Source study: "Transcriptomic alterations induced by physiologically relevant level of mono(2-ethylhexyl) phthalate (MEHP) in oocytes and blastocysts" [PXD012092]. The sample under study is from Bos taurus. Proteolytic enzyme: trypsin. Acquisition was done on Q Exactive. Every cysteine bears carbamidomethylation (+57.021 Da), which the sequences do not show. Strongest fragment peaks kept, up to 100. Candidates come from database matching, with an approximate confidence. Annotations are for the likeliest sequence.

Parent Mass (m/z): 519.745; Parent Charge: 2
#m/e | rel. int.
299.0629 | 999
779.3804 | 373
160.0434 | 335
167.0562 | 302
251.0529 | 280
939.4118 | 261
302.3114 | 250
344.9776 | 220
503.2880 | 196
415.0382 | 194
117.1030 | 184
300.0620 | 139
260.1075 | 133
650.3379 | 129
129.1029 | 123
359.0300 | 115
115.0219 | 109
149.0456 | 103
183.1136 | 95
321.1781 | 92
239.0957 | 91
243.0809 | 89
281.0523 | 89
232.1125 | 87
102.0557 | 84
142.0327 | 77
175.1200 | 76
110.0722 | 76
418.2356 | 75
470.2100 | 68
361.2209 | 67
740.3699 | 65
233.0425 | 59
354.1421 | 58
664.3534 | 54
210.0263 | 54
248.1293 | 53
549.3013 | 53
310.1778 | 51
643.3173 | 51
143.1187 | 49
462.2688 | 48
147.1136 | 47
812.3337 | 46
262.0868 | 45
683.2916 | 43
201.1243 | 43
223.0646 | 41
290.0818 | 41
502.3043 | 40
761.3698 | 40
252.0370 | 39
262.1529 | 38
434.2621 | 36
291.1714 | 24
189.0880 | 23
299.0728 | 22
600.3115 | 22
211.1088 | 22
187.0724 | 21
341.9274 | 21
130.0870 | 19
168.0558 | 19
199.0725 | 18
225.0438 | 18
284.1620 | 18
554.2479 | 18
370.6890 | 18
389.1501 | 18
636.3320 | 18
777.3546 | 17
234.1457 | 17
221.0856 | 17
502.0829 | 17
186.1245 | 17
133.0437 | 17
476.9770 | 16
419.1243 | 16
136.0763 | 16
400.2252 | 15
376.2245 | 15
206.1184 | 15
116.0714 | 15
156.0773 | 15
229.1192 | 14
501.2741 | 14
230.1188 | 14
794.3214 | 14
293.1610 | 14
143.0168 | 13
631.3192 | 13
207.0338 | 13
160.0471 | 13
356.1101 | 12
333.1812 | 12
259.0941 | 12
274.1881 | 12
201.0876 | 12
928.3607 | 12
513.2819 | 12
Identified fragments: y(7) (779.3804); y(8) (939.4118); y(5)-H2O (503.2880); b(2) (260.1075); y(6) (650.3379); y(1)-H2O (129.1029); y(3) (321.1781); a(2) (232.1125); immonium E (102.0557); y(8) 2+ (470.2100); y(1) (147.1136); y(7)-H2O (761.3698); y(4) (434.2621); y(1)-NH3 (130.0870); b(3) (389.1501); y(2) (234.1457); immonium C(cam) (133.0437); internal-CEE (419.1243)
Likeliest peptide: VCEESLSSK
Confidence in the match: almost certain
Other contenders: none close
Chemical formula: C41H71N11O18S | Theoretical neutral mass: 1037.4699 Da | Cleavages seen: 7 of 8 | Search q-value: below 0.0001 | Order taken from the database: E4-S5